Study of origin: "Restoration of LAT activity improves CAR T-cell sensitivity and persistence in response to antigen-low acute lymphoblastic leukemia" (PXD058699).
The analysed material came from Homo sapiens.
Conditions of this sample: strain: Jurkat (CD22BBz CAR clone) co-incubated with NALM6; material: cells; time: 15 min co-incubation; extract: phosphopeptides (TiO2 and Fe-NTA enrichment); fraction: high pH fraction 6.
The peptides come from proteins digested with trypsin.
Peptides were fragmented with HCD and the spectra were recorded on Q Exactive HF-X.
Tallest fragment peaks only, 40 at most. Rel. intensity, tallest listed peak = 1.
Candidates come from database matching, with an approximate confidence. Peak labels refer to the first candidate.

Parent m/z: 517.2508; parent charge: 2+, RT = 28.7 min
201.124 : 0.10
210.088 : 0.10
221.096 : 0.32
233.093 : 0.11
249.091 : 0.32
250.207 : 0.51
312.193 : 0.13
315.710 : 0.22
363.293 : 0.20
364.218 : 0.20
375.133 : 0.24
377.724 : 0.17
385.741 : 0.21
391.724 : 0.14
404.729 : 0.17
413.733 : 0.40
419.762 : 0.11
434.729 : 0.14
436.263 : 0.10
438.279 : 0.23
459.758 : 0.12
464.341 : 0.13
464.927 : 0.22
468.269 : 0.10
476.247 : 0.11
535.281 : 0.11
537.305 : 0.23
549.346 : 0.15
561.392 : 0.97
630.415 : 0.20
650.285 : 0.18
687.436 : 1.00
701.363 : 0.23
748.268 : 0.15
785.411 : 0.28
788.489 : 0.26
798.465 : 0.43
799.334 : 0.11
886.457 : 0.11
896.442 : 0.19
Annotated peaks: {"250.21": "y2 +VK(+4)", "363.29": "y3 +L", "464.34": "y4 +T", "561.39": "y5 +P", "785.41": "y7 +GS(ph)", "886.46": "y8 +T", "249.09": "b2 +M(ox)T", "630.42": "y6-H3PO4", "315.71": "y6-H3PO4²⁺", "687.44": "y7-H3PO4", "788.49": "y8-H3PO4", "434.73": "y8-H2O²⁺", "375.13": "b4-H3PO4", "221.10": "a2", "468.27": "prec-H3PO4²⁺", "312.19": "internal PTL"}
Potential peptides:
#1 M(ox)TGS(ph)PTLVK(+4): very strong, 99%
Molecular formula: C40H69[2H]4N10O17PS; Calculated monoisotopic mass: 1032.4865 Da; Bonds covered: 6 of 8; Source protein: Forkhead box protein P4 (FOXP4, Q8IVH2); Location: 551-559; Measured neutral mass: 1032.487 Da; Order not fixed by the main ion series: G3-S4, V8-K9